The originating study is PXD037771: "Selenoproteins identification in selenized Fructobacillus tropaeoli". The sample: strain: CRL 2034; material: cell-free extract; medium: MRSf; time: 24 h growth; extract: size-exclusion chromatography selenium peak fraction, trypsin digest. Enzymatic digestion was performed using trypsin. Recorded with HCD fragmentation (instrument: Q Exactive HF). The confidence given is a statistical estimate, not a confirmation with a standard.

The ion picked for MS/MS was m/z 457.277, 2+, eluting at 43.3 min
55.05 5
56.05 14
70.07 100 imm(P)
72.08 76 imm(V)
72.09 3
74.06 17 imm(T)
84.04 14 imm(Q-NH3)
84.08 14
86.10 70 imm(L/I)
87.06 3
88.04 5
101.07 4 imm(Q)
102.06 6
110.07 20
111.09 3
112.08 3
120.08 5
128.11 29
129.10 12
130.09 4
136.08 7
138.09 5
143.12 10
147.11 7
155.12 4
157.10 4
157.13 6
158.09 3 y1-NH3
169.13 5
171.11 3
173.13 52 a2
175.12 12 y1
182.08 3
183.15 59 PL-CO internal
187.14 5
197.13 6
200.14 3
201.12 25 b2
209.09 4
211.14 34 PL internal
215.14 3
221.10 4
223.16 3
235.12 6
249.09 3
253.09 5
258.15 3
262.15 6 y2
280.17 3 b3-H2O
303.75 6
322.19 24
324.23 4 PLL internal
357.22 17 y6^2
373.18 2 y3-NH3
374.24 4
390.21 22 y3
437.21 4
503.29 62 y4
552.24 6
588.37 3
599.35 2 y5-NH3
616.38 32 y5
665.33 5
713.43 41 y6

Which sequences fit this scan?
#1 VTPLLQSR (99%)